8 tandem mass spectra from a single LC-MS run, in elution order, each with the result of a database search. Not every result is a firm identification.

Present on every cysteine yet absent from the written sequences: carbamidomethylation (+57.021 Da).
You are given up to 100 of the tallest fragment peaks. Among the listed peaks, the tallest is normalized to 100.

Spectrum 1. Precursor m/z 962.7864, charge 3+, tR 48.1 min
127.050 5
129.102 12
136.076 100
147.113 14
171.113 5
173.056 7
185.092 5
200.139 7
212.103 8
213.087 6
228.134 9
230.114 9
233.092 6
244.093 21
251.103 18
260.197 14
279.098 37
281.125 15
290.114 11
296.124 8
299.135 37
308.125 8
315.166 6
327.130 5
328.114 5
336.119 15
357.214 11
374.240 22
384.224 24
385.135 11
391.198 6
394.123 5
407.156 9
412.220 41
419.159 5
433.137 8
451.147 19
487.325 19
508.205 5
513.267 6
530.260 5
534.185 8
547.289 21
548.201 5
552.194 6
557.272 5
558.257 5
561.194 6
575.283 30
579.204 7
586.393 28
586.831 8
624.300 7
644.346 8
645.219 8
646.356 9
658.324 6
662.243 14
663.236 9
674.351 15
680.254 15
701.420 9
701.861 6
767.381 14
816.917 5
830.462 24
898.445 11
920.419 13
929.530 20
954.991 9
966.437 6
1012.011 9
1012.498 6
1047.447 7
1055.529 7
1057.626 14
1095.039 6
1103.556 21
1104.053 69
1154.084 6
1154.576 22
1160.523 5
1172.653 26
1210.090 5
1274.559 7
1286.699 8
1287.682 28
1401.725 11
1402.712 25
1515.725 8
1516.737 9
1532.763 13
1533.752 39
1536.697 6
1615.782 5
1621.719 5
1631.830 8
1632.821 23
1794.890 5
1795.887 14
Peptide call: GDYDQTPSNLYVMDN(deam)DKVEDVLNIK (secure, 99%)
Formula: C124H192N30O47S
Precursor mass error: +3.4 ppm
Matched intensity: 76%
Residues whose order the peaks leave open: G1-D2
Peaks accounted for:
- y1, 147.113
- y2, 260.197
- y3, 374.240
- y4, 487.325
- y5, 586.393
- y6, 701.420
- y7, 830.462
- y8, 929.530
- y9, 1057.626
- y10, 1172.653
- y10^2, 586.831
- y11, 1287.682
- y11^2, 644.346
- y12, 1402.712
- y12^2, 701.861
- y13, 1533.752
- y13^2, 767.381
- y14, 1632.821
- y14^2, 816.917
- y15, 1795.887
- y15^2, 898.445
- y16^2, 954.991
- y17^2, 1012.011
- y18^2, 1055.529
- y19^2, 1104.053
- y20^2, 1154.576
- b2, 173.056
- b3, 336.119
- b4, 451.147
- b5, 579.204
- b6, 680.254
- y1-H2O, 129.102
- y3-NH3, 357.214
- y13-H2O, 1515.725
- y13-NH3, 1516.737
- y14-NH3, 1615.782
- y19-H2O^2, 1095.039
- y21-NH3^2, 1210.090
- b4-H2O, 433.137
- b5-H2O, 561.194
- b6-H2O, 662.243
- a3, 308.125
- int. PS, 185.092
- int. NL-CO, 200.139
- int. QT-H2O, 212.103
- int. NL, 228.134
- int. QT, 230.114
- int. DQ, 244.093
- int. DY-CO, 251.103
- int. DY, 279.098
- int. PSN-H2O, 281.125
- int. PSN, 299.135
- int. SNL, 315.166
- int. NLY, 391.198
- int. DYD, 394.123
- int. YDQ, 407.156
- int. PSNL, 412.220
- int. YDQT, 508.205
- int. PSNLY, 575.283
- int. PSNLYV, 674.351
- imm(Y), 136.076

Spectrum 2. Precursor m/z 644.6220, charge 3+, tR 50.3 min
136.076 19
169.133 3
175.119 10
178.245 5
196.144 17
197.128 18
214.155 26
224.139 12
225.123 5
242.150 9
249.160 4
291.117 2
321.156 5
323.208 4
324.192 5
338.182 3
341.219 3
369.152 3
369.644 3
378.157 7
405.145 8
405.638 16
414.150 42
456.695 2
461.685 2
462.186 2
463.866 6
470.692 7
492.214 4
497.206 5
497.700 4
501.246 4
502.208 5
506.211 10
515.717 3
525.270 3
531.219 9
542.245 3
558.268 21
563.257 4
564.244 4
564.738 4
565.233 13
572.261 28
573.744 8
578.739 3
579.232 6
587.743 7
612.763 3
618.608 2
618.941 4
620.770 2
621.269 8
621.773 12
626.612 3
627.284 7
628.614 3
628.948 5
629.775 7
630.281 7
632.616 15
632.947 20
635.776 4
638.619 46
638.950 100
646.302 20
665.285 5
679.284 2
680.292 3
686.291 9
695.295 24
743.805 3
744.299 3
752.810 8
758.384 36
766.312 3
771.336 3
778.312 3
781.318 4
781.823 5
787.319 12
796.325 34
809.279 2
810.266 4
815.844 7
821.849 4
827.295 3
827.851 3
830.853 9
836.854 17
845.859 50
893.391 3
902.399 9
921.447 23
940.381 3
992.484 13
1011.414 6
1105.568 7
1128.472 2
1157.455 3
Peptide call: QLVSDMDLAYLSGYYR, carrying a calcium ion in place of two protons (+37.947 Da) at an undetermined site (probable, 90%)
Peaks accounted for:
- y1, 175.119
- y2, 338.182
- y3, 501.246
- y4, 558.268
- y6, 758.384
- y7, 921.447
- y8, 992.484
- y9, 1105.568
- y10^2, 629.775
- y11^2, 695.295
- y12^2, 752.810
- y13^2, 796.325
- y13^3, 531.219
- y14^2, 845.859
- y14^3, 564.244
- y15^2, 902.399
- b2, 242.150
- b3, 341.219
- b7, 827.295
- b8, 940.381
- b9, 1011.414
- y2-NH3, 321.156
- y5-H2O, 627.284
- y10-H2O^2, 620.770
- y11-H2O^2, 686.291
- y12-H2O^2, 743.805
- y12-NH3^2, 744.299
- y13-H2O^2, 787.319
- y14-H2O^2, 836.854
- y15-H2O^2, 893.391
- b2-H2O, 224.139
- b2-NH3, 225.123
- b3-H2O, 323.208
- b3-NH3, 324.192
- b5-H2O, 525.270
- b7-H2O, 809.279
- b7-NH3, 810.266
- b10-NH3, 1157.455
- a2, 214.155
- precursor-H2O^3, 638.619
- precursor-NH3^3, 638.950
- imm(Y), 136.076
- y10^2 isotope, 630.281

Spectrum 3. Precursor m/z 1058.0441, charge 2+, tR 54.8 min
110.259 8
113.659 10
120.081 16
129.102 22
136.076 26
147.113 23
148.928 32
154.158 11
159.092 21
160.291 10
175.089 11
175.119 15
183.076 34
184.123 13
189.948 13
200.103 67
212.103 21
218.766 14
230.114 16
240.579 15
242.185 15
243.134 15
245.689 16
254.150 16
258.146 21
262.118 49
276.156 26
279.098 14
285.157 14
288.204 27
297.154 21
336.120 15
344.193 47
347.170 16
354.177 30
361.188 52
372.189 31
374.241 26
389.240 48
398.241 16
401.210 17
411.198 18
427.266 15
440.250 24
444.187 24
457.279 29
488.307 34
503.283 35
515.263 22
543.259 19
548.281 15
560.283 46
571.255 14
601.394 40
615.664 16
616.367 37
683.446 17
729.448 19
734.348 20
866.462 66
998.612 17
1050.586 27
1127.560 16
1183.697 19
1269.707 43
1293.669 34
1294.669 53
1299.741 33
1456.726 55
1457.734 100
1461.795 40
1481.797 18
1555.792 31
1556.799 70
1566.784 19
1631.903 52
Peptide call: AQFNVVYNEAISYLEK(fo)AK (probable, 85%)
Formula: C97H147N23O30
Precursor mass error: +2.5 ppm
Matched intensity: 34%
Residues whose order the peaks leave open: A1-Q2, N4-V5, N8-E9, A10-I11, S12-Y13, K16-A17
Peaks accounted for:
- y1, 147.113
- y3, 374.241
- y4, 503.283
- y5, 616.367
- y7, 866.462
- y9, 1050.586
- y11, 1293.669
- y12, 1456.726
- y13, 1555.792
- b2, 200.103
- b3, 347.170
- b5, 560.283
- y1-H2O, 129.102
- b2-NH3, 183.076
- b4-NH3, 444.187
- b5-NH3, 543.259
- int. FNV, 361.188
- imm(F), 120.081
- imm(Y), 136.076
- y11 isotope, 1294.669

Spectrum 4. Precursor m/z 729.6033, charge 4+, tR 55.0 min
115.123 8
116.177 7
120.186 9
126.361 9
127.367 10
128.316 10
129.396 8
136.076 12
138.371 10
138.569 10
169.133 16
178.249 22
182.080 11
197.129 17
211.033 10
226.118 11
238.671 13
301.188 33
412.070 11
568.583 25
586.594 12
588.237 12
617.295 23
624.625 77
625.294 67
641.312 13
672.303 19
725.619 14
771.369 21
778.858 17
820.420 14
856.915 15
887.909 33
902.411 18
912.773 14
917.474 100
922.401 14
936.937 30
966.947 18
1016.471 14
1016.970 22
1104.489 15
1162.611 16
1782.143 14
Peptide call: VPMDINTIVGTYDVVM(ox)PVPGAVYEPGK with a calcium ion in place of two protons (+37.947 Da) (unlocalised) (uncertain, 40%)
Peaks accounted for:
- y3, 301.188
- y8, 820.420
- y9, 917.474
- y16^2, 887.909
- y18^2, 966.947
- y19^2, 1016.471
- b2, 197.129
- b7, 771.369
- a2, 169.133
- int. PGA, 226.118
- int. PGAVYE, 617.295
- int. PMDINT, 672.303
- imm(Y), 136.076
- y19^2 isotope, 1016.970

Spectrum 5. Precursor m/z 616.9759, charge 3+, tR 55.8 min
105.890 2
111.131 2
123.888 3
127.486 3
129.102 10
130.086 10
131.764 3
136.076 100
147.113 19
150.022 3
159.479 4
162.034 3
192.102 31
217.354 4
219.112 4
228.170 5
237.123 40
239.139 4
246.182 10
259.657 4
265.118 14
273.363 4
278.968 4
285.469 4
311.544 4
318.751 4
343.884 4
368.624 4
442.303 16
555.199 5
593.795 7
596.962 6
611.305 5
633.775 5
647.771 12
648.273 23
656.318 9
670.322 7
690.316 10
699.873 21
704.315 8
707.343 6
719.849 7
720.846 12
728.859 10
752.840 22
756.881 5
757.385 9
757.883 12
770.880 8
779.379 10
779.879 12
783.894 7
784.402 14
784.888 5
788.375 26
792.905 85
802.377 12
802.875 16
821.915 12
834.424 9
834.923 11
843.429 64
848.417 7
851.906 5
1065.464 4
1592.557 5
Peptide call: YTADVIYGMLELPVVK plus a calcium ion in place of two protons (+37.947 Da), site not determined (uncertain, 45%); or YTADVIYGMLEIPVVK, carrying a calcium ion in place of two protons (+37.947 Da) at an undetermined site (uncertain, 45%)
Peaks accounted for, assuming the first:
- y1, 147.113
- y2, 246.182
- y4, 442.303
- y10^2, 593.795
- y12^2, 699.873
- y13^2, 757.385
- y14^2, 792.905
- y15^2, 843.429
- b2, 265.118
- y1-H2O, 129.102
- y1-NH3, 130.086
- y2-H2O, 228.170
- y14-H2O^2, 783.894
- y15-H2O^2, 834.424
- y15-NH3^2, 834.923
- a2, 237.123
- precursor-NH3^3, 611.305
- imm(Y), 136.076
- y13^2 isotope, 757.883

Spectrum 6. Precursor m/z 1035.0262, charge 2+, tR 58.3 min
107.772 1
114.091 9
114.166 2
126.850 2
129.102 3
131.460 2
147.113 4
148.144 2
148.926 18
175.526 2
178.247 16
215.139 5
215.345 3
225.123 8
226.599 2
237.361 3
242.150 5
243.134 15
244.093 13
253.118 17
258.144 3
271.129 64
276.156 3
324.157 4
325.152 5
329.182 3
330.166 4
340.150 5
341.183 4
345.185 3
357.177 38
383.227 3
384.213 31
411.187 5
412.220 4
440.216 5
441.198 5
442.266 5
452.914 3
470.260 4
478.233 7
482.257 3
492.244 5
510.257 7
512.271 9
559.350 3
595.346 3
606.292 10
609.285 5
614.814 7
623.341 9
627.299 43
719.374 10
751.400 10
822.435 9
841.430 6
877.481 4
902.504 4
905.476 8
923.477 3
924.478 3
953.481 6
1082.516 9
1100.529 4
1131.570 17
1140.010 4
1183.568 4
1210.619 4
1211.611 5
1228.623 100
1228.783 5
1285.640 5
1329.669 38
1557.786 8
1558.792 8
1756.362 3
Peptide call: (ac)-VELQDITPPESVLQAMEK (probable, 90%)
Formula: C90H149N21O32S
Precursor mass error: -1.0 ppm
Matched intensity: 73%
Residues whose order the peaks leave open: V1-E2, P9-E10, S11-V12, A15-M16
Peaks accounted for:
- y1, 147.113
- y2, 276.156
- y4, 478.233
- y5, 606.292
- y6, 719.374
- y8, 905.476
- y10, 1131.570
- y11, 1228.623
- y11^2, 614.814
- y12, 1329.669
- y14, 1557.786
- b2, 271.129
- b3, 384.213
- b4, 512.271
- b5, 627.299
- b7, 841.430
- y1-H2O, 129.102
- y2-H2O, 258.144
- y11-H2O, 1210.619
- b2-H2O, 253.118
- b5-H2O, 609.285
- a1, 114.091
- a2, 243.134
- int. IT, 215.139
- int. LQ, 242.150
- int. QD, 244.093
- int. PPE, 324.157
- int. DIT, 330.166
- int. LQD, 357.177
- int. PPES, 411.187
- int. LQDI, 470.260
- int. PPESV, 510.257
- int. PPESVL, 623.341
- y14 isotope, 1558.792

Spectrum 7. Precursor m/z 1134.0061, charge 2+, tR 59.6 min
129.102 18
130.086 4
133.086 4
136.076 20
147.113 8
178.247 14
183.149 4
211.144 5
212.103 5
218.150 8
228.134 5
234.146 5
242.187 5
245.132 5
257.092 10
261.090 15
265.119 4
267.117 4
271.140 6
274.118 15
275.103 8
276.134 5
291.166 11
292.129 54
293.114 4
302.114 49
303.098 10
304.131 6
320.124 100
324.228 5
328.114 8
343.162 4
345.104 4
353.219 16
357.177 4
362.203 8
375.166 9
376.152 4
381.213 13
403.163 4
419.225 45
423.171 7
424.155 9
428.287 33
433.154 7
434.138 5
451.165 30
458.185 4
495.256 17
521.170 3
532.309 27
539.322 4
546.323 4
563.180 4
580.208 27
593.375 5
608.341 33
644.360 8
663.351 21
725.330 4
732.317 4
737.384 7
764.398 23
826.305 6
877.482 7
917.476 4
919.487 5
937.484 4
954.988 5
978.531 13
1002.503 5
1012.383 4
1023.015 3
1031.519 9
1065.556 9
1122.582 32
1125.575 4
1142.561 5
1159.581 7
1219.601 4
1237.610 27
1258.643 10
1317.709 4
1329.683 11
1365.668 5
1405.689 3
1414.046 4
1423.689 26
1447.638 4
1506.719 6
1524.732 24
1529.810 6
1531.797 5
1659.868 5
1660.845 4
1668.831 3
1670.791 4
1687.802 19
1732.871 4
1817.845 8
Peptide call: (ac)-NYMEYTWDGSTLTMLGAGSK (uncertain, 55%)
Peaks accounted for:
- y1, 147.113
- y2, 234.146
- y3, 291.166
- y4, 362.203
- y5, 419.225
- y6, 532.309
- y7, 663.351
- y8, 764.398
- y9, 877.482
- y10, 978.531
- y11, 1065.556
- y12, 1122.582
- y13, 1237.610
- y14, 1423.689
- y15, 1524.732
- y16, 1687.802
- b2, 320.124
- b3, 451.165
- b4, 580.208
- y1-H2O, 129.102
- y1-NH3, 130.086
- y13-H2O, 1219.601
- y14-H2O, 1405.689
- y15-H2O, 1506.719
- b2-H2O, 302.114
- b2-NH3, 303.098
- b3-H2O, 433.154
- b3-NH3, 434.138
- b4-NH3, 563.180
- b6-H2O, 826.305
- b7-H2O, 1012.383
- a2, 292.129
- a3, 423.171
- int. ML, 245.132
- int. ME, 261.090
- int. YT, 265.119
- int. EY-H2O, 275.103
- int. EY, 293.114
- int. TWD, 403.163
- int. YME, 424.155
- imm(Y), 136.076

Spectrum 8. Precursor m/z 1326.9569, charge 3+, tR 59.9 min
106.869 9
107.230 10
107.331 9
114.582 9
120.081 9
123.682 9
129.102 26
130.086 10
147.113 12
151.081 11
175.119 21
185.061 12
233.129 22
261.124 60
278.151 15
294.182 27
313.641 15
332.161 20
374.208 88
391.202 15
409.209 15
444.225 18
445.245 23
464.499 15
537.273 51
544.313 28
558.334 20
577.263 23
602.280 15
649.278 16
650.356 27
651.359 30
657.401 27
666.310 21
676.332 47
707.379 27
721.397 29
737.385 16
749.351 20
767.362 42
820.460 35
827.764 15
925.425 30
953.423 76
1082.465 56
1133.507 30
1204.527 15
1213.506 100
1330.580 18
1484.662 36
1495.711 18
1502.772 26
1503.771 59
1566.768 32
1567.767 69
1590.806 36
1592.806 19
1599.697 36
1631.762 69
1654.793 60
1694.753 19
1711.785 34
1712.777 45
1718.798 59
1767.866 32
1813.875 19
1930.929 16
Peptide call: DGKFEVLNDDITFTIDGNTAVLN(deam)GTIMEGETQEDFK at M+1 (probable, 90%)
Formula: C172H265N41O65S
Matched intensity: 34%
Protein's organism: Prevotella intermedia
Residues whose order the peaks leave open: D1-K3, F4-E5, L7-D10, I11-V21, G24-I26, G29-E30, Q32-E33
Peaks accounted for:
- y1, 147.113
- y2, 294.182
- y3, 409.209
- y5, 666.310
- y6, 767.362
- y8, 953.423
- y9, 1082.465
- y10, 1213.506
- y13, 1484.662
- y14, 1599.697
- y15, 1712.777
- b3^2, 151.081
- b5, 577.263
- b6, 676.332
- b10, 1133.507
- y1-H2O, 129.102
- y1-NH3, 130.086
- y3-H2O, 391.202
- y6-H2O, 749.351
- y15-H2O, 1694.753
- imm(F), 120.081

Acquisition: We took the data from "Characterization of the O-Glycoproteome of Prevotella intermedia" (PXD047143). The sample under study is from Prevotella intermedia ATCC 25611 = DSM 20706. The digest was prepared with trypsin. The mass spectrometer used for acquisition was Orbitrap Fusion Lumos.